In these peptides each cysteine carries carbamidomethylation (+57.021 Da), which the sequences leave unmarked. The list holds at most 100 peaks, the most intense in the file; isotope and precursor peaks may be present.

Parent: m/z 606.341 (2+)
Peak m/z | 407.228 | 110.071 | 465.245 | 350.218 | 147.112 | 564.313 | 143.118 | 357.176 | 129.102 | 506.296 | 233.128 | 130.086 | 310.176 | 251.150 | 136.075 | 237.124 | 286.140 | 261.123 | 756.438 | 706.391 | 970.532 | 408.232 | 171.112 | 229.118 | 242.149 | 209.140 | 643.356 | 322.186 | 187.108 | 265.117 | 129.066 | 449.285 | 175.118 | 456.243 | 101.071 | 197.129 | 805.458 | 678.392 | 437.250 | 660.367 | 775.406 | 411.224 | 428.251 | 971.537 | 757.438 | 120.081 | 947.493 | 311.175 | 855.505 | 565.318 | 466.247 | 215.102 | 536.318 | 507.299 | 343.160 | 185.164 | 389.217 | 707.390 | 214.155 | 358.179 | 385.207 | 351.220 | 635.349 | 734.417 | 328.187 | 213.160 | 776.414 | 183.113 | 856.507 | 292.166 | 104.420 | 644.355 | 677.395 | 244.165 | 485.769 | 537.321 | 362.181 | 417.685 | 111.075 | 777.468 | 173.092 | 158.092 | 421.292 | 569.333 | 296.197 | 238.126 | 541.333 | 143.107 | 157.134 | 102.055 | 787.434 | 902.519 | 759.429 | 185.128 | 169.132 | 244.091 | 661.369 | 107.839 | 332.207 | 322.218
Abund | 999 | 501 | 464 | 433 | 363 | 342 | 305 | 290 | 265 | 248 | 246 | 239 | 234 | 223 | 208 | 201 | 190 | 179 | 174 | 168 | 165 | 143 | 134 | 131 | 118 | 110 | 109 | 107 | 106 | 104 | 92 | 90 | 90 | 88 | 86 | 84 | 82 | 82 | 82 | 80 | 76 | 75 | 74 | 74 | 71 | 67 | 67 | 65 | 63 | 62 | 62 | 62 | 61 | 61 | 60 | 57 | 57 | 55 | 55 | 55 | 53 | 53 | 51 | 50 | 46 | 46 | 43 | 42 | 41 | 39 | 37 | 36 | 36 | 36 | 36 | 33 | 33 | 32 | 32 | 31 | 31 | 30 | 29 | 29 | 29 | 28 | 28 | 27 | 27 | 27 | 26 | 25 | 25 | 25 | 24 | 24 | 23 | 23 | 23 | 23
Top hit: AGIDVLHVPYK
Conf.: high, 99%
Other candidates: none close
Modifications: none; Calculated monoisotopic mass: 1210.6710 Da; Bonds covered: 9 of 10; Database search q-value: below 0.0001; Protein match: Tripartite tricarboxylate transporter family receptor (L490_1500, A0ABR4R8Y7); Residues: 182-192; Taxon: Bordetella bronchiseptica; Residues whose order the peaks leave open: A1-G2
Fragment assignments: 101.07 is a2, 110.07 is immonium H, 111.08 is immonium H iso1, 129.07 is b2, 129.10 is y1-H2O, 130.09 is y1-NH3, 136.08 is immonium Y, 143.12 is int(GI-CO), 147.11 is y1, 169.13 is int(VP-CO), 171.11 is int(GI), 185.16 is int(VL-CO), 187.11 is int(DV-CO), 197.13 is int(VP), 213.16 is int(VL), 214.16 is a3, 215.10 is int(DV), 229.12 is int(ID), 233.13 is int(PY-CO), 242.15 is b3, 251.15 is int(LH), 261.12 is int(PY), 286.14 is int(GID), 292.17 is y2-H2O, 310.18 is y2, 322.19 is y5^2+, 328.19 is int(IDV), 350.22 is int(VLH), 351.22 is int(VLH) iso1, 357.18 is b4, 358.18 is b4 iso1, 385.21 is int(GIDV), 389.22 is y3-H2O, 407.23 is y3, 408.23 is y3 iso1, 428.25 is y7^2+, 449.29 is int(VLHV), 456.24 is b5, 465.25 is int(DVLH), 466.25 is int(DVLH) iso1, 485.77 is y8^2+, 506.30 is y4, 507.30 is y4 iso1, 541.33 is a6, 569.33 is b6, 643.36 is y5, 644.36 is y5 iso1, 678.39 is a7, 706.39 is b7, 707.39 is b7 iso1, 756.44 is y6, 757.44 is y6 iso1, 787.43 is b8-H2O, 805.46 is b8, 855.51 is y7, 856.51 is y7 iso1, 902.52 is b9, 970.53 is y8, 971.54 is y8 iso1

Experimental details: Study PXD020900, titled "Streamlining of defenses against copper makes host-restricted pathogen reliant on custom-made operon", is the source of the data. The biological source of the sample is Bordetella bronchiseptica. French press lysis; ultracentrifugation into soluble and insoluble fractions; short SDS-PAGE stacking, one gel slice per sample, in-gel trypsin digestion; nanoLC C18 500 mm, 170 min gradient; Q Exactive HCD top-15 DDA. Experimental condition: material: cells; medium: Stainer-Scholte medium. Digestion enzyme: trypsin. What were the spectra measured on? Q Exactive.